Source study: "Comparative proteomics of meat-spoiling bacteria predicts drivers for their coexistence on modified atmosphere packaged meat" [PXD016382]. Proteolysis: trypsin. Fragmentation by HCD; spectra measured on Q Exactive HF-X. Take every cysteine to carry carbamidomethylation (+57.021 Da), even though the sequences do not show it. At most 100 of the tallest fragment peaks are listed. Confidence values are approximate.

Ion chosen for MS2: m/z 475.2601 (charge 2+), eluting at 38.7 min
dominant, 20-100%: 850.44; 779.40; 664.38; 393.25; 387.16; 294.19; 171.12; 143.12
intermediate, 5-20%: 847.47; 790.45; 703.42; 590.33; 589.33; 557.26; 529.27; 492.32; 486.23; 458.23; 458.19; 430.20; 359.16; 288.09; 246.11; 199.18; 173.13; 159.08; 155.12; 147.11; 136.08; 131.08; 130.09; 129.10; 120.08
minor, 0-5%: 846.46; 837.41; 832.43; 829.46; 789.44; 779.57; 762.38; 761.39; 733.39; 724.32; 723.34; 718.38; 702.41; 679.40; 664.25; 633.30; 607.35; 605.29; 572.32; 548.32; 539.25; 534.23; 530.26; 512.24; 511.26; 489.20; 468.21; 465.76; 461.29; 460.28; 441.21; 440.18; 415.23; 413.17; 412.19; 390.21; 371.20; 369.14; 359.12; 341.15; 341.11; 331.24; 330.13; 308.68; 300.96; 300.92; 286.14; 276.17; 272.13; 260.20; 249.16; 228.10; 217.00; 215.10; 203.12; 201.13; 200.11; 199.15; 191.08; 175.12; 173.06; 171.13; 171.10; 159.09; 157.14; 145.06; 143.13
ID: VAN[Deamidated]GDVVFK [high, 99%]
Modified residues: deamidation on N3; Intensity explained: 67%; Bond coverage: 8 of 8
Ions assigned: 147.11 y1 | 294.19 y2 | 393.25 y3 | 492.32 y4 | 607.35 y5 | 664.38 y6 | 779.40 y7 | 390.21 y7^2+ | 850.44 y8 | 171.12 b2 | 286.14 b3 | 458.19 b5 | 557.26 b6 | 129.10 y1-H2O | 130.09 y1-NH3 | 276.17 y2-H2O | 590.33 y5-NH3 | 761.39 y7-H2O | 762.38 y7-NH3 | 832.43 y8-H2O | 440.18 b5-H2O | 539.25 b6-H2O | 143.12 a2 | 430.20 a5 | 529.27 a6 | 145.06 N[Deamidated]G-CO internal | 173.06 N[Deamidated]G internal | 199.15 VV internal | 215.10 DV internal | 272.13 GDV internal | 288.09 N[Deamidated]GD internal | 359.12 AN[Deamidated]GD internal | 371.20 GDVV internal | 387.16 N[Deamidated]GDV internal | 120.08 imm. F